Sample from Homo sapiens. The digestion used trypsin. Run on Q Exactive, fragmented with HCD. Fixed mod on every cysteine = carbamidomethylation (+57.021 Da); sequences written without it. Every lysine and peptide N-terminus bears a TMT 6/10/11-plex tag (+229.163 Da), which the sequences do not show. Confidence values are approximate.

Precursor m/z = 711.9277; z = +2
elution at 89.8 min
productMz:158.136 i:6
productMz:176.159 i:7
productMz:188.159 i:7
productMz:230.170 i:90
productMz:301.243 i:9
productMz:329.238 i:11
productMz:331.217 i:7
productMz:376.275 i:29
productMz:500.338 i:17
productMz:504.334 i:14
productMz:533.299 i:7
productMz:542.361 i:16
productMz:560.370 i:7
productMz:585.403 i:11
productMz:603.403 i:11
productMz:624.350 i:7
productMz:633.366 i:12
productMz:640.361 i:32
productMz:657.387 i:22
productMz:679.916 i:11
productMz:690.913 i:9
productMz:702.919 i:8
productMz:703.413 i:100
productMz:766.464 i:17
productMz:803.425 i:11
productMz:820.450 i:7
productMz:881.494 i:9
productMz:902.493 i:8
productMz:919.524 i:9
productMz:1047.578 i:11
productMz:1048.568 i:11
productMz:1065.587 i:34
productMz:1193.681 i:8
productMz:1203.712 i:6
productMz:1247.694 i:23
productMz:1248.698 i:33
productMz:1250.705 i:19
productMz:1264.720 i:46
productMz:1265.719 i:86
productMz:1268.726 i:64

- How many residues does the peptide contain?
  Residue count: 8.

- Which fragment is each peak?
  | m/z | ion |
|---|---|
| 376.28 | y1 +K |
| 504.33 | y2 +Q |
| 603.40 | y3 +V |
| 766.46 | y4 +Y |
| 881.49 | y5 +D |
| 329.24 | b1 +V |
| 542.36 | b3 +GR |
| 657.39 | b4 +D |
| 820.45 | b5 +Y |
| 919.52 | b6 +V |
| 1047.58 | b7 +Q |
| 640.36 | b4-NH3 |
| 803.43 | b5-NH3 |
| 902.49 | b6-NH3 |
| 301.24 | a1 |
| 702.92 | parent-H2O++ |
| 703.41 | parent-NH3++ |
| 230.17 | intact tag |

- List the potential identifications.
  VGRDYVQK
Conf.: 99%

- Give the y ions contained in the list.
  y1, y2, y3, y4 and y5.

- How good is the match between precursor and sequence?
  We calculate m/z 711.9271, so the error is +0.8 ppm.

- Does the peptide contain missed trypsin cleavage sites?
  The chain stayed uncut after R3, which makes 1.